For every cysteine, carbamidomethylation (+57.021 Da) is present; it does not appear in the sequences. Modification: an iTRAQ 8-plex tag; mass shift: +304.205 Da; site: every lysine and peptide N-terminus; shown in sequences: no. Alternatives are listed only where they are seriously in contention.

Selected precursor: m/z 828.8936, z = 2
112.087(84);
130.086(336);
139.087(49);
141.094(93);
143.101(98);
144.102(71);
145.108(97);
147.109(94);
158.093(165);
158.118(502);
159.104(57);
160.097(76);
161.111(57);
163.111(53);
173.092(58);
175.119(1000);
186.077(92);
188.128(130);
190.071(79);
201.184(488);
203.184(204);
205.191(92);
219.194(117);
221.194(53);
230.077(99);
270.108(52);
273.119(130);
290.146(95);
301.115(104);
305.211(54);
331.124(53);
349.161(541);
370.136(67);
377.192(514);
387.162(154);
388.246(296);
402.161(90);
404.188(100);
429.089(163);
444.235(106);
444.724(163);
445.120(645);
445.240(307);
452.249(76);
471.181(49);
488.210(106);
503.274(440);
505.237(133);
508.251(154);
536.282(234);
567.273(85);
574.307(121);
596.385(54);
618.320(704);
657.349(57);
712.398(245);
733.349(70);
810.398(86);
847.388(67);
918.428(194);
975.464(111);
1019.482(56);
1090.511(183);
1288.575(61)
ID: M(+15.99)DATANDITNDR, confident
Elemental formula: C58[13C]7H109N20[15N]O27S | Error: -0.1 ppm | Cleavages seen: 11 of 11 | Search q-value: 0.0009 | Source protein: Protein disulfide-isomerase A4 (Pdia4, P38659) | Position in protein: 581-592 | Residues whose order the peaks leave open: none
Labelled peaks: y1 (175.12); y5 (618.32); b2-CH4SO (503.27); y8 (918.43); y10 (1090.51); y1-NH3 (158.09); y3-NH3 (387.16); y4 (505.24); y2-NH3 (273.12); b3-CH4SO (574.31); b7-CH4SO (975.46); y4-NH3 (488.21); internal AND (301.12); y3 (404.19); y2 (290.15); internal TAND (402.16); b5 (810.40); b2 (567.27); imm R-NH3 (112.09); b1 (452.25); y6 (733.35); y7 (847.39); y9 (1019.48); whole tag (305.21); internal TND (331.12)

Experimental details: The sample is from Rattus rattus. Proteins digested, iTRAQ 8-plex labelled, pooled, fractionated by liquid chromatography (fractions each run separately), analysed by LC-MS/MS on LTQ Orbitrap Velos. Sample conditions: material: INS-1E insulinoma cells; strain: INS-1E. Digestion was done with trypsin. Spectra were recorded on LTQ Orbitrap Velos using HCD fragmentation.